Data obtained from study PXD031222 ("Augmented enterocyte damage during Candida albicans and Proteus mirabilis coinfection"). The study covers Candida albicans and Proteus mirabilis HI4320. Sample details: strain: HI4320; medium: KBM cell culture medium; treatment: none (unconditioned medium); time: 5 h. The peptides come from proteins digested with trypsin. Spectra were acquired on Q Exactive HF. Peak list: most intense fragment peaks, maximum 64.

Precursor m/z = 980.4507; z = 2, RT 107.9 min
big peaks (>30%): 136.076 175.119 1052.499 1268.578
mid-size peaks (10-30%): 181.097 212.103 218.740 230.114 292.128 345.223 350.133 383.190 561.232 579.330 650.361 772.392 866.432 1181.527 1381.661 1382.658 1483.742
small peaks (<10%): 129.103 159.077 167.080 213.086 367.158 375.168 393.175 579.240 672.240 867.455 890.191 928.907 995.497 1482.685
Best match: DAYQTLSEGESEASFAVR
Chance of being right: 99%
Modifications: none | Intensity explained: 78% | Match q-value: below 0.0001 | Measured neutral mass: 1958.887 Da | Residues the ladder does not order: D1-Y3, G9-E10, S11-E12, S14-F15, A16-V17
Fragment ions: 136.08 -> immonium Y | 159.08 -> a2 | 175.12 -> y1 | 212.10 -> internal QT-H2O | 230.11 -> internal QT | 292.13 -> internal YQ | 345.22 -> y3 | 350.13 -> b3 | 375.17 -> internal YQT-H2O | 393.18 -> internal YQT | 561.23 -> b5-H2O | 579.24 -> b5 | 579.33 -> y5 | 650.36 -> y6 | 866.43 -> y8 | 1052.50 -> y10 | 1181.53 -> y11 | 1268.58 -> y12 | 1381.66 -> y13 | 1382.66 -> y13 iso1 | 1482.69 -> y14